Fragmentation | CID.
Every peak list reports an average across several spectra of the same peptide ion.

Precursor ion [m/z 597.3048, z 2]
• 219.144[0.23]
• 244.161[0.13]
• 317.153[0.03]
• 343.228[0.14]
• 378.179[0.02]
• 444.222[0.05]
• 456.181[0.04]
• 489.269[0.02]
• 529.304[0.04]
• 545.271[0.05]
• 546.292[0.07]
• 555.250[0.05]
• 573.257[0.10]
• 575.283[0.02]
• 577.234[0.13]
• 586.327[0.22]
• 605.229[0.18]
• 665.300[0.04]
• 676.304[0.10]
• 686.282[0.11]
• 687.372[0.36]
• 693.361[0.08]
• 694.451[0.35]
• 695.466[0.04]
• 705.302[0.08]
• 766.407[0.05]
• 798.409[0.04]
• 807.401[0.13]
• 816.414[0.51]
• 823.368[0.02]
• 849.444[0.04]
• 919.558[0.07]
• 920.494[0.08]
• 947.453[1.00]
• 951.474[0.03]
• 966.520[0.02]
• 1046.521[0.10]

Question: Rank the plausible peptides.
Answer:
#1 FVMETGWVPK, probability 0.99

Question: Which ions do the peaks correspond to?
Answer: 244.161 -> y2 | 343.228 -> y3 | 529.304 -> y4 | 586.327 -> y5 | 687.372 -> y6 | 816.414 -> y7 | 947.453 -> y8 | 1046.521 -> y9 | 378.179 -> b3 | 798.409 -> y7-H2O | 219.144 -> a2 | 444.222 -> TGWV internal

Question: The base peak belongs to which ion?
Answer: That peak, m/z 947.453, is y8: the last 8 residues (METGWVPK), charge 1+.

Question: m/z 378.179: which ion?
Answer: m/z 378.179 is labelled b3, which refers to the first 3 residues (FVM), charge 1+.

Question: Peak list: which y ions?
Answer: y2, y3, y4, y5, y6, y7, y8 and y9.